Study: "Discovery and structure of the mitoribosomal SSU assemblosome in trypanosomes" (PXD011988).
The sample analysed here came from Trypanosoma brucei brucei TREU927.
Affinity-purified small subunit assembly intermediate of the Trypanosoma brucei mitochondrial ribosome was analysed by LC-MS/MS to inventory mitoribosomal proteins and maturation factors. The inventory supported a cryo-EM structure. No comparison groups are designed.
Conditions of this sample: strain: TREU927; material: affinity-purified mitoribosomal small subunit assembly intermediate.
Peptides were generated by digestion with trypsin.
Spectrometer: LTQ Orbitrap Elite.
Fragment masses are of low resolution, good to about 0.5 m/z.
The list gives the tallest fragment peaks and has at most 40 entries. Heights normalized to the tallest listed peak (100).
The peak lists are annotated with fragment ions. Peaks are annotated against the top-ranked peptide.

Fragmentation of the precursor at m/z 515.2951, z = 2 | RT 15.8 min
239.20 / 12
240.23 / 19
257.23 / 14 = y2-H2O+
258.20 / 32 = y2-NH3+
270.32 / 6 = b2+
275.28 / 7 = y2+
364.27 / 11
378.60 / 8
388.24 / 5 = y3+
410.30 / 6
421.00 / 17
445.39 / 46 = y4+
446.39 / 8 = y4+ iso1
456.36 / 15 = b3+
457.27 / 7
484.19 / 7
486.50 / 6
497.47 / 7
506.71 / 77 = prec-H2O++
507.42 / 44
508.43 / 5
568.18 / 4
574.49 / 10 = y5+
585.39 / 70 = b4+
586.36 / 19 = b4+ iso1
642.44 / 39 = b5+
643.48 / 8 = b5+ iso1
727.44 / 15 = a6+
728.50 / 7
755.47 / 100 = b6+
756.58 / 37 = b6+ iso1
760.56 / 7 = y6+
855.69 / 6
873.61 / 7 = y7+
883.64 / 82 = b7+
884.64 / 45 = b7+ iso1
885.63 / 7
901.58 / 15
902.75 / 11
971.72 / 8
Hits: {"RLWEGLQK": 0.99}
Error: -1.0 ppm; Share of listed intensity explained: 76%; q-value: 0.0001; Protein: cysteine desulfurase (Tb11.55.0013, Q386Y7); Position in protein: 310-317; Residues whose order the peaks leave open: none